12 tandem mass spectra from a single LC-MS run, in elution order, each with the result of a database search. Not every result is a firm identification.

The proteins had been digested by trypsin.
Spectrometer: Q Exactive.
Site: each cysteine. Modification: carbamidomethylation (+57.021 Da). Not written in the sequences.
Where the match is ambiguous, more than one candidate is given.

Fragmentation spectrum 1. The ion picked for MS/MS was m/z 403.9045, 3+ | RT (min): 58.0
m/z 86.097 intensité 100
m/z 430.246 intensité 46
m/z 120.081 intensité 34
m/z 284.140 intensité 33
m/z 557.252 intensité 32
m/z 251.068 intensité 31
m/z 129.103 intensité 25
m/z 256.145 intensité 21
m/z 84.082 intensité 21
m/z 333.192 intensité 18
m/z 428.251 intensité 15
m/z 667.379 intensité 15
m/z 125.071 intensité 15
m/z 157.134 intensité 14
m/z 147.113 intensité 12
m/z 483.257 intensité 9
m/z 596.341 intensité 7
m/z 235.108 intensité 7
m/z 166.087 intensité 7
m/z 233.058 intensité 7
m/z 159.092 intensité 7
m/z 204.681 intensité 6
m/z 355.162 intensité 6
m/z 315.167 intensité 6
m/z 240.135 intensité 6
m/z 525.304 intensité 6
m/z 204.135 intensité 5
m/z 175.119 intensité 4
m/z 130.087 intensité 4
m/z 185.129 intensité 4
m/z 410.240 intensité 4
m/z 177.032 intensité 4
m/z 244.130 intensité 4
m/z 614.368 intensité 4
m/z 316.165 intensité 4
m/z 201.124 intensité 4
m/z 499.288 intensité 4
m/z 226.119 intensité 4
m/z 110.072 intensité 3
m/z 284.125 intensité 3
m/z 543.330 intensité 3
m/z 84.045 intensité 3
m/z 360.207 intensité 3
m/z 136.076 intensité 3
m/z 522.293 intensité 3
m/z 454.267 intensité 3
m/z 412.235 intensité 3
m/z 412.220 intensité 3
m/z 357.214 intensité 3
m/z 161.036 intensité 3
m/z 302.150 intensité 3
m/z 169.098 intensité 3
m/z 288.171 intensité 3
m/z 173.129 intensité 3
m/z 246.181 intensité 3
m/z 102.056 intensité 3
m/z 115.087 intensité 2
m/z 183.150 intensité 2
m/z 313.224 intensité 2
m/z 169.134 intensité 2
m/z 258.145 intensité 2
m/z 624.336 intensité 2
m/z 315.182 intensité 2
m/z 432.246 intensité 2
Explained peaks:
- y1, 147.113
- y2, 333.192
- y3, 430.246
- y4, 543.330
- y5, 614.368
- b2, 185.129
- b3, 313.224
- b4, 428.251
- b5, 525.304
- b6, 596.341
- b7, 667.379
- y1-H2O, 129.103
- y1-NH3, 130.087
- y2-H2O, 315.182
- y2-NH3, 316.165
- y3-H2O, 412.235
- b4-H2O, 410.240
- a2, 157.134
- int. PA, 169.098
- int. PAA, 240.135
- int. KD, 244.130
- int. PW-CO, 256.145
- int. DPA, 284.125
- int. PW, 284.140
- int. DPAA, 355.162
- int. LKD, 357.214
- int. KDPA, 412.220
- int. LKDP, 454.267
- imm. K-NH3, 84.082
- imm. L/I, 86.097
- imm. W, 159.092
Putative IDs:
- ALKDPAAIPWK (confidence 0.99)
Formula: C58H92N14O14
Mass error: -0.1 ppm
Intensity explained: 64%
Precursor neutral mass: 1208.692 Da

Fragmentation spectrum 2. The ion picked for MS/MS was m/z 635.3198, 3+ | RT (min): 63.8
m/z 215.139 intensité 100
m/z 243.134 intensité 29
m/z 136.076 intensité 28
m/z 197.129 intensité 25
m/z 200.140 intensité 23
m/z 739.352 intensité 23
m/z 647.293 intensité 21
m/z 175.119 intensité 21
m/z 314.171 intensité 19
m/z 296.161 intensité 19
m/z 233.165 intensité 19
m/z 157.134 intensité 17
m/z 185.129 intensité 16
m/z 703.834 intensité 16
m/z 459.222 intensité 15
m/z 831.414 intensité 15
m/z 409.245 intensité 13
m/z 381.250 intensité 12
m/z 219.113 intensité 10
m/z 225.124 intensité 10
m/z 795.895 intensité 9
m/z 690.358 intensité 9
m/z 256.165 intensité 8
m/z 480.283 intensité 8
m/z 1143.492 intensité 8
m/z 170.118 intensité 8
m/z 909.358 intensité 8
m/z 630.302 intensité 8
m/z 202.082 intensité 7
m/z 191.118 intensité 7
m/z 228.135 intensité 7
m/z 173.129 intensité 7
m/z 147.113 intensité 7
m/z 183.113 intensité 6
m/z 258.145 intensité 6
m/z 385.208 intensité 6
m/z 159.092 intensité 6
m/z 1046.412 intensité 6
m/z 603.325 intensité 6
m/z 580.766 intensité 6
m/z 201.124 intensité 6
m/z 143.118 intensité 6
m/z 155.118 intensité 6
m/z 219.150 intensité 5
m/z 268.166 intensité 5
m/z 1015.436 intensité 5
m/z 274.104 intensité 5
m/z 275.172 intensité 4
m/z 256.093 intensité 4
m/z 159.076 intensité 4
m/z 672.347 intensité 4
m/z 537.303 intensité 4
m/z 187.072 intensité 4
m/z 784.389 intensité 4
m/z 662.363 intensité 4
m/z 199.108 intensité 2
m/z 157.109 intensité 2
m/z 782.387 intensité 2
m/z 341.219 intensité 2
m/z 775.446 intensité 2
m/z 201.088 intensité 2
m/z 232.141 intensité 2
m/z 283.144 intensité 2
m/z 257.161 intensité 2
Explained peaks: none made
Putative IDs: none found
Precursor neutral mass: 1902.938 Da

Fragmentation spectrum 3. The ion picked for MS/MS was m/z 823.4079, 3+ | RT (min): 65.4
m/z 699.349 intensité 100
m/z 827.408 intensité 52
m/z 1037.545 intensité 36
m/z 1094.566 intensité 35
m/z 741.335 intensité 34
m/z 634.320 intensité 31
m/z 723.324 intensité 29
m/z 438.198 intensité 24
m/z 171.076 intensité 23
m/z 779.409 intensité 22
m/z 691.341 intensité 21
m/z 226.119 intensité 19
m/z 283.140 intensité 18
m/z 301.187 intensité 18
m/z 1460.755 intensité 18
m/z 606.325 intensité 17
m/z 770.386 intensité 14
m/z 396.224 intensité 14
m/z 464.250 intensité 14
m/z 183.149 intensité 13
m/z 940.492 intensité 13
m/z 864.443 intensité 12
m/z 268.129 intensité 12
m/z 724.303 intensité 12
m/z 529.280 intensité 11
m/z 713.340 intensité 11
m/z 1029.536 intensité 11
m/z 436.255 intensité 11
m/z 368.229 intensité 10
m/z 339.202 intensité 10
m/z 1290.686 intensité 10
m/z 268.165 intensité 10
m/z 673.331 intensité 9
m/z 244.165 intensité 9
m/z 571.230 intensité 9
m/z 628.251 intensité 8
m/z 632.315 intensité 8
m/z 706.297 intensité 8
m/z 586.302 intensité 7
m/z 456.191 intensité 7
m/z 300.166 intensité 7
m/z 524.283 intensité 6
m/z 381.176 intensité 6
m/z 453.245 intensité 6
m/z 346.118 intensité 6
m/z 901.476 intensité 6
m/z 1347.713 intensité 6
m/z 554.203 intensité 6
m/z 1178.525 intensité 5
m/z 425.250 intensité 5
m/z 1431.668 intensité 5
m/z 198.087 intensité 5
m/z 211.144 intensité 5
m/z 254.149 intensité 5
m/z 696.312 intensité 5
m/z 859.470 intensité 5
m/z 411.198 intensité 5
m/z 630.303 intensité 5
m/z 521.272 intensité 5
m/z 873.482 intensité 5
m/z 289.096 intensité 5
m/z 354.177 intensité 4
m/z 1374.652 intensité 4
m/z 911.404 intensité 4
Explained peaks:
- y2, 244.165
- y3, 301.187
- y5, 529.280
- y6, 586.302
- y7, 699.349
- y8, 770.386
- y9, 827.408
- y10, 940.492
- y11, 1037.545
- y12, 1094.566
- y14, 1290.686
- y15, 1347.713
- y16, 1460.755
- y17^2, 779.409
- y19^2, 864.443
- b3, 289.096
- b4, 346.118
- b6, 571.230
- b7, 628.251
- b8, 741.335
- b10, 911.404
- b13, 1178.525
- b15, 1374.652
- b16, 1431.668
- b6-NH3, 554.203
- b8-H2O, 723.324
- b8-NH3, 724.303
- a8, 713.340
- int. P(ox)G, 171.076
- int. PL-CO, 183.149
- int. PL, 211.144
- int. PQ, 226.119
- int. GPV, 254.149
- int. P(ox)GP, 268.129
- int. GPL, 268.165
- int. GPQ, 283.140
- int. PLGA, 339.202
- int. AGPQ, 354.177
- int. P(ox)GPP(ox), 381.176
- int. PQGI, 396.224
- int. P(ox)GPP(ox)G, 438.198
- int. P(ox)GPMG, 456.191
- int. PP(ox)GPV, 464.250
- int. PP(ox)GPVG, 521.272
Putative IDs:
- GCAGPQGIP(ox)GPP(ox)GPVGPLGAP(ox)GPMGPK (confidence 0.70)
Precursor neutral mass: 2467.202 Da

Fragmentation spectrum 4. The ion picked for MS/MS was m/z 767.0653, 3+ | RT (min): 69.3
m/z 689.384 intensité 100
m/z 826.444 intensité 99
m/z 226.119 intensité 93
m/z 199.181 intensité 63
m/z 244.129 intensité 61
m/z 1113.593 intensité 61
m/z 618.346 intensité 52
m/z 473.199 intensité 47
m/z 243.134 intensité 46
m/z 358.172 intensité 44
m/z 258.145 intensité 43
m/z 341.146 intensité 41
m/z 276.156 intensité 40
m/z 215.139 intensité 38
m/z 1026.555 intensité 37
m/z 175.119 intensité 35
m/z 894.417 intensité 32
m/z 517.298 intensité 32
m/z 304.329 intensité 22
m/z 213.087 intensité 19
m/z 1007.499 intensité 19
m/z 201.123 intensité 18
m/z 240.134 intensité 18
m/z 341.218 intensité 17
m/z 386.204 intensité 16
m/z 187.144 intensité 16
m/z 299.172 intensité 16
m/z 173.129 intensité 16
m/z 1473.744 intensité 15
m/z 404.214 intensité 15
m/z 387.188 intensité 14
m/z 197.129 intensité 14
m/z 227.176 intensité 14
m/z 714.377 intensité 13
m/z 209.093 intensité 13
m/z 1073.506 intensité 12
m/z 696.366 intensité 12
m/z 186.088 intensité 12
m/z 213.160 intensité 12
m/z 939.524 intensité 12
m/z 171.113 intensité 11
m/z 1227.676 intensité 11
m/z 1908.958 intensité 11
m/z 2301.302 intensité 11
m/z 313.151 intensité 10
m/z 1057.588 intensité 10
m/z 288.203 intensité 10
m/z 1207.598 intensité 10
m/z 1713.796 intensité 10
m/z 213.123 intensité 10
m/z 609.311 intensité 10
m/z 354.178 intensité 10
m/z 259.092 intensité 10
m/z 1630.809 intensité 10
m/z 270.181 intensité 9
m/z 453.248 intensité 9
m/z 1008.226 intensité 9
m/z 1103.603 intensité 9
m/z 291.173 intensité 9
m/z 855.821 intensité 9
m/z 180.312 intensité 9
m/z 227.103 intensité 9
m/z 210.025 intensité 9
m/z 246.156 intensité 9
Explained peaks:
- y2, 276.156
- y3, 404.214
- y4, 517.298
- y5, 618.346
- y6, 689.384
- y7, 826.444
- y8, 939.524
- y9, 1026.555
- y10, 1113.593
- b2, 244.129
- b3, 358.172
- b4, 473.199
- b6, 714.377
- b9, 1073.506
- b13, 1473.744
- y2-H2O, 258.145
- y3-H2O, 386.204
- y3-NH3, 387.188
- b2-H2O, 226.119
- b2-NH3, 227.103
- b3-NH3, 341.146
- b6-H2O, 696.366
- int. IS-CO, 173.129
- int. TI-CO, 187.144
- int. TI-H2O, 197.129
- int. IS, 201.123
- int. TI, 215.139
- int. LE, 243.134
- int. EE, 259.092
Putative IDs:
- DKNDKLEETISSLHATIQEK (confidence 0.75)
Precursor neutral mass: 2298.174 Da

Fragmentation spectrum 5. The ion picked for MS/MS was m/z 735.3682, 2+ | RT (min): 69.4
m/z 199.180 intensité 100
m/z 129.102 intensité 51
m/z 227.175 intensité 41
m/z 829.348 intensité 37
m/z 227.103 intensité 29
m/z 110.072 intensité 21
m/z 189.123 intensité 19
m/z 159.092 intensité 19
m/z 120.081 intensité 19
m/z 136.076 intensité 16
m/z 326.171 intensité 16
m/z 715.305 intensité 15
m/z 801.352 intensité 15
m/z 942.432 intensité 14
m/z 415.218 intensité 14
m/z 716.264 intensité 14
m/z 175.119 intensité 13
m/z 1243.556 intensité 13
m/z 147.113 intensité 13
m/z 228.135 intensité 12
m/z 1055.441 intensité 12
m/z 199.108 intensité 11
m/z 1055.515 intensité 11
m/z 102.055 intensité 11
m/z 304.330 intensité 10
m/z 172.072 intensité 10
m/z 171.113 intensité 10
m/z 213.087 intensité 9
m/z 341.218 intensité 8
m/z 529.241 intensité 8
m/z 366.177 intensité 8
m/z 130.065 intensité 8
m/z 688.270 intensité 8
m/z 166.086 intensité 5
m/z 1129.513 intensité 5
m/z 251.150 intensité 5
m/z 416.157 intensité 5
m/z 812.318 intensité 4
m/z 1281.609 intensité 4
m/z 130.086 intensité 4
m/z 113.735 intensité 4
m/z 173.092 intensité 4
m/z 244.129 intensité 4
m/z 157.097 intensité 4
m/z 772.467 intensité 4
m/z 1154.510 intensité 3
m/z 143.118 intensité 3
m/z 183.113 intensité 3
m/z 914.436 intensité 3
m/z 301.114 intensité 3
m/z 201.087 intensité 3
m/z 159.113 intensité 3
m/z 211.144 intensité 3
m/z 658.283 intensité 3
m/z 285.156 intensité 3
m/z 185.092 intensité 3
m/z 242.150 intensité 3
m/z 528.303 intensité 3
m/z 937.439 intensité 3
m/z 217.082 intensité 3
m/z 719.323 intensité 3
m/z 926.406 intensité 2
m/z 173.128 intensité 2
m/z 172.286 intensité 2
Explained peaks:
- y2, 189.123
- y4, 415.218
- y5, 528.303
- y10, 1129.513
- y11, 1243.556
- b2, 227.175
- b3, 341.218
- b8, 942.432
- b9, 1055.515
- b11, 1281.609
- y2-H2O, 171.113
- a2, 199.180
- a8, 914.436
- int. LNG, 285.156
- int. NGE, 301.114
- int. PEV, 326.171
- int. DHL, 366.177
- int. YDH, 416.157
- int. YDHL, 529.241
- imm. E, 102.055
- imm. H, 110.072
- imm. Y, 136.076
Putative IDs:
- ILNGEYDHLPEVA (confidence 0.65)
Precursor neutral mass: 1468.722 Da

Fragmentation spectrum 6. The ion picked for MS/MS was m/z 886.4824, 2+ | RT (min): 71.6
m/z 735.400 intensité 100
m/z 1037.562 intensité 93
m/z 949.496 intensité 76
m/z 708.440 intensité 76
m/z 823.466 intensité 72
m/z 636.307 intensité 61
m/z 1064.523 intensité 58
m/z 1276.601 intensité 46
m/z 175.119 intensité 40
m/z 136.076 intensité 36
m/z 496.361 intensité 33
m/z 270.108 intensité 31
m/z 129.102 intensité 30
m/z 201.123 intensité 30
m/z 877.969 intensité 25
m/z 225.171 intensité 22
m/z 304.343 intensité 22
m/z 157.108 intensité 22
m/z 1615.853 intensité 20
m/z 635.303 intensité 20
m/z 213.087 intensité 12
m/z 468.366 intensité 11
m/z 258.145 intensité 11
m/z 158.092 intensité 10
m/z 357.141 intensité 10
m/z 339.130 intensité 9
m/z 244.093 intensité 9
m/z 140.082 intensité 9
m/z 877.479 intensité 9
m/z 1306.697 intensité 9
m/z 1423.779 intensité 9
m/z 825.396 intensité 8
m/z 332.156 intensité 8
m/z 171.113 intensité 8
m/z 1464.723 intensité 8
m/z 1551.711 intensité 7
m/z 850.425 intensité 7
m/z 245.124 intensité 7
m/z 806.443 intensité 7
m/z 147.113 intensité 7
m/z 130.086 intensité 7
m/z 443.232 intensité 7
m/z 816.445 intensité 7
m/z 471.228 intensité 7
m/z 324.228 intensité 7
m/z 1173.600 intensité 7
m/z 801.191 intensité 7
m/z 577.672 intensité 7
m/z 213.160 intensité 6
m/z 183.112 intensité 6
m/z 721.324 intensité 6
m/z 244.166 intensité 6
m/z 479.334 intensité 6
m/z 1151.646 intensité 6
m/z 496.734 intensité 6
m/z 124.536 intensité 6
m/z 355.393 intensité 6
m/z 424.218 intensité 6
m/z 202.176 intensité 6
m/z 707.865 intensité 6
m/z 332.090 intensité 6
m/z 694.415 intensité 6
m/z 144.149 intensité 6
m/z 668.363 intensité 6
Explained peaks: none made
Putative IDs: no confident match
Precursor neutral mass: 1770.950 Da

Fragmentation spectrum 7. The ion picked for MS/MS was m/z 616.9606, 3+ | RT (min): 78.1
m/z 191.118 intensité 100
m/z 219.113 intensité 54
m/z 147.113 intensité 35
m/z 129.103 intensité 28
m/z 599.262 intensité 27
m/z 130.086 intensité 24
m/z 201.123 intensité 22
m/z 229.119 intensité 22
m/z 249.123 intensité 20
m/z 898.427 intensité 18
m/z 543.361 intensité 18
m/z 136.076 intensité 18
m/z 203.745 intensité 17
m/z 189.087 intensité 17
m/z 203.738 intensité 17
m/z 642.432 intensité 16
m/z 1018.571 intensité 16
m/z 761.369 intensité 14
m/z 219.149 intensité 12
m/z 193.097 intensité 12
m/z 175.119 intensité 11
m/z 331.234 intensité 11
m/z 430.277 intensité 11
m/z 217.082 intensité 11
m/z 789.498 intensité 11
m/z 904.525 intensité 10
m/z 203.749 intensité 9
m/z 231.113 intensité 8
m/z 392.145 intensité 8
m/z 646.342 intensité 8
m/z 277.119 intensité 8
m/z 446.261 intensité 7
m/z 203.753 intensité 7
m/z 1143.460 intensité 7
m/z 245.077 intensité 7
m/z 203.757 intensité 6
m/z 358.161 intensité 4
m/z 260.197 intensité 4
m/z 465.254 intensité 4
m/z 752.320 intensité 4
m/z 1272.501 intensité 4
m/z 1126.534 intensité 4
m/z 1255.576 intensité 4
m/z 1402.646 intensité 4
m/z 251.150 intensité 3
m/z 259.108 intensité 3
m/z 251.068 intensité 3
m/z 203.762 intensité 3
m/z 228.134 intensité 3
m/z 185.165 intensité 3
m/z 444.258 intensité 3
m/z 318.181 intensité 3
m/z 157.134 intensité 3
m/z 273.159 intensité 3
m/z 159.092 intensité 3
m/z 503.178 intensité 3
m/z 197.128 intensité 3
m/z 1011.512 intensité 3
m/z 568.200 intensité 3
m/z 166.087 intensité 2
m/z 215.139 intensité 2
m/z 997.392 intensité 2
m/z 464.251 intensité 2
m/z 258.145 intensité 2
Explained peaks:
- y1, 147.113
- y2, 260.197
- y3, 331.234
- y4, 446.261
- y6, 646.342
- y7, 761.369
- y8, 898.427
- y9, 1011.512
- y10, 1126.534
- y11, 1255.576
- y12, 1402.646
- b2, 219.113
- b3, 318.181
- y1-H2O, 129.103
- y1-NH3, 130.086
- a2, 191.118
- int. EDL, 358.161
- int. FED, 392.145
Putative IDs:
- AFVEFEDLHDAEDAIK (confidence 0.99)
Formula: C83H121N19O29
Mass error: +1.2 ppm
Intensity explained: 45%
Precursor neutral mass: 1847.860 Da

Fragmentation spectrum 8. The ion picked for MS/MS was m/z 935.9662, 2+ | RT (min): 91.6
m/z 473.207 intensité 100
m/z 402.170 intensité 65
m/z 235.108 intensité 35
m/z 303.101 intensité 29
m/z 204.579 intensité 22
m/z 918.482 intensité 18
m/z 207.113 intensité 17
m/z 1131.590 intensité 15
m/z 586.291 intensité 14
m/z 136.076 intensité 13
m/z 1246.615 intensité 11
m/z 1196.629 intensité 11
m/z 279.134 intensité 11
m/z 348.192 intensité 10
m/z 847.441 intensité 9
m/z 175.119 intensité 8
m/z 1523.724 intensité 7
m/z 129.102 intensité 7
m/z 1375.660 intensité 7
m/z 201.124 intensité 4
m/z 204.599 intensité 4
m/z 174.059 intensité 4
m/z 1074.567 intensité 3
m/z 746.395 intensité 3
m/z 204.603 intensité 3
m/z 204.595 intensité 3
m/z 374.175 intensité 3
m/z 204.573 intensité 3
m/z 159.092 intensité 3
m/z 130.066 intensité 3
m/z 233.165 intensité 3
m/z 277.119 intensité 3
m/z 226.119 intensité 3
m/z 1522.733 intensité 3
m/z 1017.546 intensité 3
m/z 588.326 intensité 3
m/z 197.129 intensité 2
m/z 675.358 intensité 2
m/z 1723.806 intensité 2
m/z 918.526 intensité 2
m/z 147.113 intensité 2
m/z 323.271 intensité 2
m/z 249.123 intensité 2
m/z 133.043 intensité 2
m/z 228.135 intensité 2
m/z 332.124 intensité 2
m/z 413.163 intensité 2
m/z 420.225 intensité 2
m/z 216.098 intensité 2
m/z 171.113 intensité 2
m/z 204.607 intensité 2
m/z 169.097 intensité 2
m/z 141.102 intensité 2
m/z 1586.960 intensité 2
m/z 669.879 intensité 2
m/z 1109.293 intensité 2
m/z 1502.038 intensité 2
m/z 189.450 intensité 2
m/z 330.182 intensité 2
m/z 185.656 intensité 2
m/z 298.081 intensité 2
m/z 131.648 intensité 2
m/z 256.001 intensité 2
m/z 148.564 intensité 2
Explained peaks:
- y1, 175.119
- y4, 588.326
- y5, 675.358
- y6, 746.395
- y7, 847.441
- y8, 918.482
- y9, 1017.546
- y10, 1074.567
- y11, 1131.590
- y12, 1246.615
- y13, 1375.660
- y14, 1522.733
- b2, 235.108
- b3, 348.192
- b3-H2O, 330.182
- a2, 207.113
- int. GVA, 228.135
- imm. W, 159.092
- y14 iso1, 1523.724
Putative IDs:
- SFIFEDGGVATASWNIR selected as M+1 (confidence 0.50)
- SFLFEDGGVATASWNIR selected as M+1 (confidence 0.50)
Precursor neutral mass: 1869.918 Da (M+1 peak)

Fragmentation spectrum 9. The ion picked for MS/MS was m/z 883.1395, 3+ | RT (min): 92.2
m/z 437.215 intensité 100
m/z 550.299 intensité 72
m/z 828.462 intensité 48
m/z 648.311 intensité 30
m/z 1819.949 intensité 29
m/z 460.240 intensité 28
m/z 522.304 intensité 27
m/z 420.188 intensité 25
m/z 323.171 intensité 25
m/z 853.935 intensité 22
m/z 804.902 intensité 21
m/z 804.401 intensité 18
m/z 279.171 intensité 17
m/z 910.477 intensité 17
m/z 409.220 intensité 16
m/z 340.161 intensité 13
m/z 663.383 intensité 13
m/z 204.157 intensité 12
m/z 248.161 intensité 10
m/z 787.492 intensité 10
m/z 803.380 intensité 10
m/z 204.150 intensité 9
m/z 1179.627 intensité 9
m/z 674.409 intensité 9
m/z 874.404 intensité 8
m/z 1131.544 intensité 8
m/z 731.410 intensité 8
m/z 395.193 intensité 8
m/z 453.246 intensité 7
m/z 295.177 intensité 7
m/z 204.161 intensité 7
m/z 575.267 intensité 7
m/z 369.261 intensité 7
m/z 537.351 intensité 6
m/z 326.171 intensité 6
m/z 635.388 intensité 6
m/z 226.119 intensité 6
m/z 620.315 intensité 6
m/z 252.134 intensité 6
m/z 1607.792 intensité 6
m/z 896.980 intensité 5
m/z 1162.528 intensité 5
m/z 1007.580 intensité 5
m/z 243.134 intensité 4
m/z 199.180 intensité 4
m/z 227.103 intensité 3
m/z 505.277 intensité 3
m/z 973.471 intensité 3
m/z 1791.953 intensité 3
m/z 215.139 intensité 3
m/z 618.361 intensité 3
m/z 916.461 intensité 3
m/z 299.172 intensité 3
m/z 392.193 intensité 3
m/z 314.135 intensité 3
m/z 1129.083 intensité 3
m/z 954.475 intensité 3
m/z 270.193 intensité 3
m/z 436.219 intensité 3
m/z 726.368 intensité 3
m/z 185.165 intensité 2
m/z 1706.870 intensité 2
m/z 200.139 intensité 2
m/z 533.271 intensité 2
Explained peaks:
- y2, 279.171
- y7, 731.410
- y8, 828.462
- b2, 270.193
- b3, 369.261
- b5, 537.351
- b6, 674.409
- b7, 787.492
- b9, 1007.580
- b11, 1179.627
- b16, 1607.792
- b16^2, 804.401
- b17, 1706.870
- b17^2, 853.935
- b18, 1819.949
- b18^2, 910.477
- a18, 1791.953
- int. PGA, 226.119
- int. PPG, 252.134
- int. ANL, 299.172
- int. PPGA, 323.171
- int. PGAN, 340.161
- int. PPGAN, 437.215
- int. PGANL, 453.246
- int. PPGANL, 550.299
- b16^2 iso1, 804.902
Putative IDs:
- LRVPAHLGYGDQGAGDVIPPGANLLF (confidence 0.90)
Formula: C121H187N33O34
Mass error: +1.8 ppm
Intensity explained: 61%
Precursor neutral mass: 2646.397 Da

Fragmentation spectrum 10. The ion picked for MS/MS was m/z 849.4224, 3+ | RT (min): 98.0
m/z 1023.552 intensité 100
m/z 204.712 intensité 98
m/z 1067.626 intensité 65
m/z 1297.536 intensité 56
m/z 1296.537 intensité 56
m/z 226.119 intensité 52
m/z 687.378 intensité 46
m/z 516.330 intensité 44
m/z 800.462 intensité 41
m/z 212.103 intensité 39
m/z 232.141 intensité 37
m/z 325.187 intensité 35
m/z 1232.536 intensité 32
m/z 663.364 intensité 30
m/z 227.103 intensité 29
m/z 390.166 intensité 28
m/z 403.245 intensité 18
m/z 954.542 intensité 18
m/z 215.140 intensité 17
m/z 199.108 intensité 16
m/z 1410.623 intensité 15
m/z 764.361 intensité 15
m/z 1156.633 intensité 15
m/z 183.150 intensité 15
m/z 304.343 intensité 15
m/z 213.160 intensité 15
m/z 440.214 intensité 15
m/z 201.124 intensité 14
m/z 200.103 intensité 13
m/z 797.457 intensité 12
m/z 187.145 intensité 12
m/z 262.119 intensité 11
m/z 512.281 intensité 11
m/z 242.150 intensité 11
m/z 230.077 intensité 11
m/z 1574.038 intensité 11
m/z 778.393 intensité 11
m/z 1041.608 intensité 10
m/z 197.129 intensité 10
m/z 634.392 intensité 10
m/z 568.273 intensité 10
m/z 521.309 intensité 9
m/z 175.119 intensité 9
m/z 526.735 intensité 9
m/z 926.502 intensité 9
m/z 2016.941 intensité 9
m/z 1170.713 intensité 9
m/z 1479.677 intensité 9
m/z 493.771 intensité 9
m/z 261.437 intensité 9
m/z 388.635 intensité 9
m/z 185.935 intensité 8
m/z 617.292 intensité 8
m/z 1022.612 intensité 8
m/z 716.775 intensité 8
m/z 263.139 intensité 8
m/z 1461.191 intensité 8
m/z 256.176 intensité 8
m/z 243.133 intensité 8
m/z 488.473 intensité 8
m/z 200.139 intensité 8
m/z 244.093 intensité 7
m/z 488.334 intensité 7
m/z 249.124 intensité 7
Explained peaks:
- y4, 521.309
- y5, 634.392
- y6, 797.457
- y7, 926.502
- y8, 1023.552
- y8^2, 512.281
- b2, 256.176
- b3, 403.245
- b4, 516.330
- b5, 663.364
- b6, 778.393
- b8^2, 526.735
- b10, 1296.537
- b10-CH4SO, 1232.536
- a4, 488.334
- int. PEY, 390.166
- int. PEYLN, 617.292
- int. PEYLNF, 764.361
- b10 iso1, 1297.536
Putative IDs:
- RVFIM(ox)DNCEDIIPEYLNFIK selected as M+1 (confidence 0.99)
Formula: C115H177N27O34S2
Intensity explained: 36%
Precursor neutral mass: 2545.245 Da (M+1 peak)

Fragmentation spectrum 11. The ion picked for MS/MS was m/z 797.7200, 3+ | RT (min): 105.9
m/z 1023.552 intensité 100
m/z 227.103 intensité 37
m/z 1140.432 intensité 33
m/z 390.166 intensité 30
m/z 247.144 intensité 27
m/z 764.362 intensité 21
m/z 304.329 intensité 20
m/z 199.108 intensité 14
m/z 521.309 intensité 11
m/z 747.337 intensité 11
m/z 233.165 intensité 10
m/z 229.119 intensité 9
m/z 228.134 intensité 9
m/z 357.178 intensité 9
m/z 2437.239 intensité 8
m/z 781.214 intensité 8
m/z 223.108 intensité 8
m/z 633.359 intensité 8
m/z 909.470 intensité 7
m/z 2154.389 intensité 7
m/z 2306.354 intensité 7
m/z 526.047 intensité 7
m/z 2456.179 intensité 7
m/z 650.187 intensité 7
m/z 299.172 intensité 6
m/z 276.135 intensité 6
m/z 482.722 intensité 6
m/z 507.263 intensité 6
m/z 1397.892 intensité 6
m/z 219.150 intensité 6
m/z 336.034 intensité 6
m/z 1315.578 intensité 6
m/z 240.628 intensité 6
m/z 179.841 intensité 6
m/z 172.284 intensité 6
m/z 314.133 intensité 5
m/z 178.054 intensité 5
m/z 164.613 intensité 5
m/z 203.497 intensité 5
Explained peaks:
- y4, 521.309
- y8, 1023.552
- b2, 247.144
- b4, 507.263
- b9, 1140.432
- y7-NH3, 909.470
- a2, 219.150
- int. PEY, 390.166
- int. PEYLNF, 764.362
Putative IDs:
- VFIM(ox)DNCEDIIPEYLNFIK selected as M+2 (confidence 0.85)
Formula: C109H165N23O33S2
Intensity explained: 48%
Precursor neutral mass: 2390.138 Da (M+2 peak)

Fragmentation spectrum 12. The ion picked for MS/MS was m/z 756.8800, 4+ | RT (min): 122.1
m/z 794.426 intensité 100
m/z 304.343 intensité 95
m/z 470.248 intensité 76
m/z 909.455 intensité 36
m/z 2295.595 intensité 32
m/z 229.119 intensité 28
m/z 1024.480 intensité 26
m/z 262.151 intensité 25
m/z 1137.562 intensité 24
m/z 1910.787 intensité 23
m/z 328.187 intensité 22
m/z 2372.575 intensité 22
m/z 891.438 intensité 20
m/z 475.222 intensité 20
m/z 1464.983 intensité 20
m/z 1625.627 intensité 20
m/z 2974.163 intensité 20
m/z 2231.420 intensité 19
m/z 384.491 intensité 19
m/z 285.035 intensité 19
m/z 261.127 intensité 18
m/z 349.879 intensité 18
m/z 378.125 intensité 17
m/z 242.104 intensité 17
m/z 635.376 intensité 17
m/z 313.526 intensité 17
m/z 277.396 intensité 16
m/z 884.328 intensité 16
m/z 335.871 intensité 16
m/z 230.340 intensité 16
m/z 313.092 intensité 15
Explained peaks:
- y2, 262.151
- y4, 470.248
- y7, 794.426
- y8, 909.455
- y9, 1024.480
- y10, 1137.562
- b2, 229.119
- b3, 328.187
- b4, 475.222
- y8-H2O, 891.438
- int. M(ox)L, 261.127
Putative IDs:
- DLVM(ox)LLYETSLLSSGFTLDDPQVHASR selected as M+1 (confidence 0.90)
Formula: C133H211N33O45S
Intensity explained: 47%
Precursor neutral mass: 3023.491 Da (M+1 peak)